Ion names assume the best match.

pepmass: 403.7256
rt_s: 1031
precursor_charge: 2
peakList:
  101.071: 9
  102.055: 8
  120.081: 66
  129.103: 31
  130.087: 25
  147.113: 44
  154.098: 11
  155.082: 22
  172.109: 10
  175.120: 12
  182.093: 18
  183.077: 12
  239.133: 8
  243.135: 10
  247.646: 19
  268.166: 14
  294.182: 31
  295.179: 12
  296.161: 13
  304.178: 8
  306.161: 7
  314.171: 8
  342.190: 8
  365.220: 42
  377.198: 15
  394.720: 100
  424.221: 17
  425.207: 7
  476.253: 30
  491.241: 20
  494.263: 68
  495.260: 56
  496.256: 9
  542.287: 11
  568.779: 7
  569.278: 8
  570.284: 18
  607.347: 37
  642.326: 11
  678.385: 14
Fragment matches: 147.113 [y(1) +K] | 294.182 [y(2) +F] | 365.220 [y(3) +A] | 494.263 [y(4) +E] | 607.347 [y(5) +I] | 304.178 [y(5)^2] | 678.385 [y(6) +A] | 129.103 [y(1)-18] | 130.087 [y(1)-17] | 476.253 [y(4)-18] | 182.093 [b(2)-18] | 183.077 [b(2)-17] | 295.179 [b(3)-18] | 296.161 [b(3)-17] | 424.221 [b(4)-18] | 425.207 [b(4)-17] | 495.260 [b(5)-18] | 642.326 [b(6)-18] | 101.071 [a(1)] | 172.109 [a(2)] | 394.720 [prec-18^2] | 243.135 [int(IE)] | 314.171 [int(AIE)] | 102.055 [Imm-E] | 120.081 [Imm-F]
Matches:
1. QAIEAFK: firm
Calculated monoisotopic mass: 805.4334 Da
Explained intensity: 79%
Protein match: Carbon monoxide dehydrogenase (SAMN02745219_00981, A0A1M6DNC7)
Position in protein: 404-410
Order taken from the database: none

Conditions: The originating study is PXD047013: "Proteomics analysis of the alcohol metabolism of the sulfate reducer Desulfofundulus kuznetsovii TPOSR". The sample was obtained from Desulfofundulus sp. TPOSR. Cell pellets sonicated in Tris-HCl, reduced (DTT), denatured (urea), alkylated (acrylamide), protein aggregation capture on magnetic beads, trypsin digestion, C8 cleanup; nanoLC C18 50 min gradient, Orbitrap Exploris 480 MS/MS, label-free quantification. Sample details: strain: TPOSR (DSM 110707); genome: GCF_011393055.1; material: cells; treatment: lactate (20 mM) as electron donor; time: mid-exponential phase. The digest was prepared with trypsin. Instrument used: Orbitrap Exploris 480. Fragmentation used: HCD.